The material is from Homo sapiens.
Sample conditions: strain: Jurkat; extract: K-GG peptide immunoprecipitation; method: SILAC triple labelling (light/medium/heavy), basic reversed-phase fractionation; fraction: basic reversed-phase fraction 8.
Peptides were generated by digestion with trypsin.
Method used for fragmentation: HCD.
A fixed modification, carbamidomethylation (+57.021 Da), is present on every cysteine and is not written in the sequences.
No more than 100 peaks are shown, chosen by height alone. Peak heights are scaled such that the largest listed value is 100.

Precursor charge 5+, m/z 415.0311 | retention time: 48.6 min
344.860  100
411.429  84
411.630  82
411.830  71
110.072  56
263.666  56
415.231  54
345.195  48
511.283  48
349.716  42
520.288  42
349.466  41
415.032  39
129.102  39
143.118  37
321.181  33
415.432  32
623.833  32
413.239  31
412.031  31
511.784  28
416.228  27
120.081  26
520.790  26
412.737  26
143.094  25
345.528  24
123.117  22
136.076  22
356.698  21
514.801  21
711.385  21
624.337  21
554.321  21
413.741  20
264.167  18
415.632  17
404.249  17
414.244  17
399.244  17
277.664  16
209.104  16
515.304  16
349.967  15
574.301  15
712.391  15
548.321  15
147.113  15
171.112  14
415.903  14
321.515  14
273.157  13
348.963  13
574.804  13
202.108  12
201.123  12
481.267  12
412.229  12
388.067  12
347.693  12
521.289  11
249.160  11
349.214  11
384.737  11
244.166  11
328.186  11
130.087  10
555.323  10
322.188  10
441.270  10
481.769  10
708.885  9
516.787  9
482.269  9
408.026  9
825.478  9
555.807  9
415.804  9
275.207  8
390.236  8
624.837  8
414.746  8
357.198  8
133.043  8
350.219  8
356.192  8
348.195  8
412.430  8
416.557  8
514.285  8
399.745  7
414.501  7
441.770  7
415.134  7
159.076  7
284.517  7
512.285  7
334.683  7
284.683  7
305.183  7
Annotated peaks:
| m/z | ion |
|---|---|
| 147.113 | y(1) +K |
| 275.207 | y(2) +K |
| 548.321 | y(4) +CL |
| 711.385 | y(5) +Y |
| 356.192 | y(5) 2+ |
| 412.737 | y(6) 2+ +L |
| 481.267 | y(7) 2+ +H |
| 321.181 | y(7) 3+ |
| 516.787 | y(8) 2+ +A |
| 344.860 | y(8) 3+ |
| 574.301 | y(9) 2+ +D |
| 623.833 | y(10) 2+ +V |
| 708.885 | y(12) 2+ +GL |
| 554.321 | b(4) |
| 277.664 | b(4) 2+ |
| 328.186 | b(5) 2+ +T |
| 356.698 | b(6) 2+ +G |
| 825.478 | b(7) +L |
| 413.239 | b(7) 2+ |
| 520.288 | b(9) 2+ +VD |
| 555.807 | b(10) 2+ +A |
| 129.102 | y(1)-H2O |
| 130.087 | y(1)-NH3 |
| 347.693 | b(6)-H2O 2+ |
| 511.283 | b(9)-H2O 2+ |
| 411.429 | precursor-H2O 5+ |
| 411.630 | precursor-NH3 5+ |
| 415.032 | precursor 5+ |
| 143.118 | int(GL-CO) |
| 159.076 | int(TG) |
| 171.112 | int(GL) |
| 209.104 | int(AH) |
| 322.188 | int(AHL) |
| 110.072 | imm. H |
| 120.081 | imm. F |
| 133.043 | imm. C(cam) |
| 136.076 | imm. Y |
| 321.515 | y(7) 3+ isotope |
| 345.195 | y(8) 3+ isotope |
| 345.528 | y(8) 3+ 2nd isotope |
| 348.195 | b(6)-H2O 2+ isotope |
| 357.198 | b(6) 2+ isotope |
| 411.830 | precursor-NH3 5+ isotope |
| 412.031 | precursor-NH3 5+ 2nd isotope |
| 412.229 | precursor-NH3 5+ 3rd isotope |
| 413.741 | b(7) 2+ isotope |
| 414.244 | b(7) 2+ 2nd isotope |
| 414.746 | b(7) 2+ 3rd isotope |
| 415.231 | precursor 5+ isotope |
| 415.432 | precursor 5+ 2nd isotope |
| 415.632 | precursor 5+ 3rd isotope |
| 481.769 | y(7) 2+ isotope |
| 482.269 | y(7) 2+ 2nd isotope |
| 511.784 | b(9)-H2O 2+ isotope |
| 512.285 | b(9)-H2O 2+ 2nd isotope |
| 520.790 | b(9) 2+ isotope |
| 521.289 | b(9) 2+ 2nd isotope |
| 555.323 | b(4) isotope |
| 574.804 | y(9) 2+ isotope |
| 624.337 | y(10) 2+ isotope |
| 624.837 | y(10) 2+ 2nd isotope |
| 712.391 | y(5) isotope |
Sequence: IRFHTGLVDAHLYCLKK
ID confidence: secure
Theoretical neutral mass: 2070.1197 Da
Precursor mass error: -0.3 ppm
Explained intensity: 73%
Species: Homo sapiens
Neutral mass: 2070.119 Da